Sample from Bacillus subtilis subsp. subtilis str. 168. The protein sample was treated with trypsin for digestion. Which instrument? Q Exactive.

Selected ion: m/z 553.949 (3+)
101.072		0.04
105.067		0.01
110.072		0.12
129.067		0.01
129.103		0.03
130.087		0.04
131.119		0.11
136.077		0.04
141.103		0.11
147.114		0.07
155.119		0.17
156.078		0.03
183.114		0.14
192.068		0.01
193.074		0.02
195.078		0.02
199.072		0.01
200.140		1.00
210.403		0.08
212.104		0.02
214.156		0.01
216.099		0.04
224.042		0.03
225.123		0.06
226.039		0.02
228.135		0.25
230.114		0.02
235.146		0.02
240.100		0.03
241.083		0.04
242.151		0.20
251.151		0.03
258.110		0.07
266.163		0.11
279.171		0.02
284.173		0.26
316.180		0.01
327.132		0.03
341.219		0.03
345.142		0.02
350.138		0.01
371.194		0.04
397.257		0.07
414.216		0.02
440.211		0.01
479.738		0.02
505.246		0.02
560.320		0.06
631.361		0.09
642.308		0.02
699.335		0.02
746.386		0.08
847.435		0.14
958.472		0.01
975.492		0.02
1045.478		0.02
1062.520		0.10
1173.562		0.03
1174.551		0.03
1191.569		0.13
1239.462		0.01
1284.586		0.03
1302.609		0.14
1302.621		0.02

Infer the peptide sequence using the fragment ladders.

Since the precursor at m/z 553.949 has charge 3+, its neutral mass is 1658.825 Da.

With water plus a proton (19.018) as the starting point, the y ladder from the C-terminus reads:
y1 147.114: +128.096 = K
y2 284.173: +137.059 = H
y3 397.257: +113.084 = L/I
y4 560.320: +163.063 = Y
y5 631.361: +71.041 = A
y6 746.386: +115.025 = D
y7 847.435: +101.049 = T
y8 975.492: +128.057 = Q
y9 1062.520: +87.028 = S
y10 1191.569: +129.049 = E
Remaining mass between the last y ion and MH+: 468.26 = an unassigned stretch

Here is the b series, read from the N-terminus and starting from a proton (1.007):
b2 228.135: +227.128 = a gap that fits A + R, or L/I + N, or Q + V (order open)
b3 341.219: +113.084 = L/I

From b 341.219, y 1191.569 and the neutral mass: 128.05 = Q

These singly charged ions give only part of the sequence: {227.128}LQESQTDAYLHK. L = Leu or Ile.

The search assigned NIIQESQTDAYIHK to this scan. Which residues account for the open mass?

NI accounts for the 227.128 gap (calc. 227.127).
Whole peptide: calculated 1658.826 Da, measured 1658.825.

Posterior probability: 99%
Ion assignments:
ion	m/z
a2	200.14
y2	284.17
b2	228.14
int. IQ	242.15
y7	847.44
y11-NH3	1302.61
y10	1191.57
imm H	110.07
y2-H2O	266.16
y9	1062.52
y5	631.36
y6	746.39
y3	397.26
y1	147.11
int. QE	258.11
y4	560.32
imm Q	101.07
imm Y	136.08
int. IQE	371.19
int. SQ	216.10
y1-NH3	130.09
int. IH	251.15
b3	341.22
y1-H2O	129.10
int. QE-H2O	240.10
y10-NH3	1174.55
y10-H2O	1173.56
int. QES-H2O	327.13
int. QT	230.11
y8-NH3 2+	479.74
int. QES	345.14
int. YIH	414.22
int. QT-H2O	212.10
y8	975.49
y8-NH3	958.47
int. IQ-CO	214.16
int. DAY	350.14
y5 2+	316.18